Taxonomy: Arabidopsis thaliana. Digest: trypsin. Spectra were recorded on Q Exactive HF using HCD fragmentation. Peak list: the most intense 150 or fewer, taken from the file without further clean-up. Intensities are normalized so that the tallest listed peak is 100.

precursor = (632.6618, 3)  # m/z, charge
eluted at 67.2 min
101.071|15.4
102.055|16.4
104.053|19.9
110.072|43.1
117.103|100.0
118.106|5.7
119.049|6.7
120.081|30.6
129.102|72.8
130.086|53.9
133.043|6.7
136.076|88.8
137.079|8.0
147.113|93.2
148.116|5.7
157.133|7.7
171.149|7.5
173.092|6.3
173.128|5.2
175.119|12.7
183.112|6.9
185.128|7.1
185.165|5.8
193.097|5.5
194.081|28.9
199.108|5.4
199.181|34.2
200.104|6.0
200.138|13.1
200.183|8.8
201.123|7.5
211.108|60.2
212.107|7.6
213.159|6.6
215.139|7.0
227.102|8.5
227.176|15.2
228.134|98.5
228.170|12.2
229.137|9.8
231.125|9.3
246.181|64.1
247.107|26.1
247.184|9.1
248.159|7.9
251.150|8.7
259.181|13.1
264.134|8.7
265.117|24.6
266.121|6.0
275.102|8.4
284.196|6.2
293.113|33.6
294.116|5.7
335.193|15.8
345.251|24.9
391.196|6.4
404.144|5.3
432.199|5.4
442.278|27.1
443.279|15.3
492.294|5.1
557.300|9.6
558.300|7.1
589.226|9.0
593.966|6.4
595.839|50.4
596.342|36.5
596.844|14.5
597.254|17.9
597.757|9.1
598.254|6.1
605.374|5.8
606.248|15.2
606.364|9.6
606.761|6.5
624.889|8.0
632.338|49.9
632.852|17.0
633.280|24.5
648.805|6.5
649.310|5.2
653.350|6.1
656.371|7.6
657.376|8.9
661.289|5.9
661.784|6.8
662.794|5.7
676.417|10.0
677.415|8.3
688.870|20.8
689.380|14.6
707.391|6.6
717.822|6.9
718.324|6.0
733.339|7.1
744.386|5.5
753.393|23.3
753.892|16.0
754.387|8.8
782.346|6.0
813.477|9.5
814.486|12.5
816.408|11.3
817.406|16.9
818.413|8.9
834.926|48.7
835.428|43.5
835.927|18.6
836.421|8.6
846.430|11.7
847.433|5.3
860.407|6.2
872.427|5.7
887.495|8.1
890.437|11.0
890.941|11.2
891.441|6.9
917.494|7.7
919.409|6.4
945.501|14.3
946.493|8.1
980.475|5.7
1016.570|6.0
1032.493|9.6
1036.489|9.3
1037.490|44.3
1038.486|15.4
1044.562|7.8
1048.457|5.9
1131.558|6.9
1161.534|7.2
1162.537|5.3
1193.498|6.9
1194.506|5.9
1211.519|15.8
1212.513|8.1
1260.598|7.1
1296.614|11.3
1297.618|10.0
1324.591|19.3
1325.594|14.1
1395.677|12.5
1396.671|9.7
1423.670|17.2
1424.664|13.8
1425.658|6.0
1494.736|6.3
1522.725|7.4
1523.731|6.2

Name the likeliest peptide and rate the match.
- VQYEADFRPNMSIVVK, secure, 99%

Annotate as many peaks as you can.
101.07 → imm. Q
102.06 → imm. E
104.05 → imm. M
120.08 → imm. F
129.10 → y1-H2O
130.09 → y1-NH3
136.08 → imm. Y
137.08 → imm. Y isotope
147.11 → y1
148.12 → y1 isotope
173.13 → y3²⁺
183.11 → internal SI-H2O
185.17 → internal IV-CO
200.14 → a2
201.12 → internal SI
211.11 → b2-NH3
213.16 → internal IV
228.13 → b2
228.17 → y2-H2O
229.14 → b2 isotope
246.18 → y2
247.18 → y2 isotope
265.12 → internal YE-CO
266.12 → internal YE-CO isotope
275.10 → internal YE-H2O
293.11 → internal YE
294.12 → internal YE isotope
345.25 → y3
391.20 → b3
595.84 → y10²⁺
596.34 → y10²⁺ isotope
596.84 → y10²⁺ 2nd isotope
653.35 → y11²⁺
688.87 → y12²⁺
744.39 → y13-H2O²⁺
753.39 → y13²⁺
753.89 → y13²⁺ isotope
754.39 → y13²⁺ 2nd isotope
834.93 → y14²⁺
835.43 → y14²⁺ isotope
835.93 → y14²⁺ 2nd isotope
887.50 → y8
890.44 → y15-NH3²⁺
890.94 → y15-NH3²⁺ isotope
891.44 → y15-NH3²⁺ 2nd isotope

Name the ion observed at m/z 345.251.
The peak at m/z 345.251 is the ion y3, which here means the last 3 residues (VVK), charge 1+.

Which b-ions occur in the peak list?
b2 and b3.